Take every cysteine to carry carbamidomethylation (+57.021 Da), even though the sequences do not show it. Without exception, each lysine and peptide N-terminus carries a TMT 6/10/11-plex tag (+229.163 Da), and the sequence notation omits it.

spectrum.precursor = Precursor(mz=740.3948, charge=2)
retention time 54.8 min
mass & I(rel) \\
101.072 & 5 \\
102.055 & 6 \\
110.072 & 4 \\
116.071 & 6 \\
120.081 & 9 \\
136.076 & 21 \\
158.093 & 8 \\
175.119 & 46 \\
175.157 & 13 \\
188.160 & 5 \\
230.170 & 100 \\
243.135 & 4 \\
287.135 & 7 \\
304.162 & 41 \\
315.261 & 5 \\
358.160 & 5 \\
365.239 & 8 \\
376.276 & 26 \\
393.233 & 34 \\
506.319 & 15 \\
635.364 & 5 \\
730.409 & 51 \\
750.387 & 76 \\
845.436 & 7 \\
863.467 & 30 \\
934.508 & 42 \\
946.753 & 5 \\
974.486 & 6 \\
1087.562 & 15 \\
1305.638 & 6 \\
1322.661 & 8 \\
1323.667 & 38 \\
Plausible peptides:
#1 YLEDLAIEER	99%
Modifications: only the fixed ones
Theoretical neutral mass: 1478.7820 Da
Precursor error: -4.7 ppm
Explained intensity: 80%
Bonds covered: 8 of 9
Precursor neutral mass: 1478.775 Da
Order not shown by the fragments: I7-E8
Ion assignments: {"tag ion": 230.170, "b4": 750.387, "y6": 730.409, "y1": 175.119, "b6": 934.508, "y2": 304.162, "b1": 393.233, "b5": 863.467, "immonium Y": 136.076, "y9": 1087.562, "b2": 506.319, "a1": 365.239, "y1-NH3": 158.093, "y7": 845.436, "y2-NH3": 287.135, "immonium E": 102.055, "y8": 974.486, "b3": 635.364, "int. LED": 358.160, "int. LE": 243.135}

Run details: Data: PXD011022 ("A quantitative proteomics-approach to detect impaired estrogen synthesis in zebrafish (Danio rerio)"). Sample: Danio rerio. Recorded for this sample: material: testis; time: 21 days exposure. The protease here was trypsin. The data come from Q Exactive.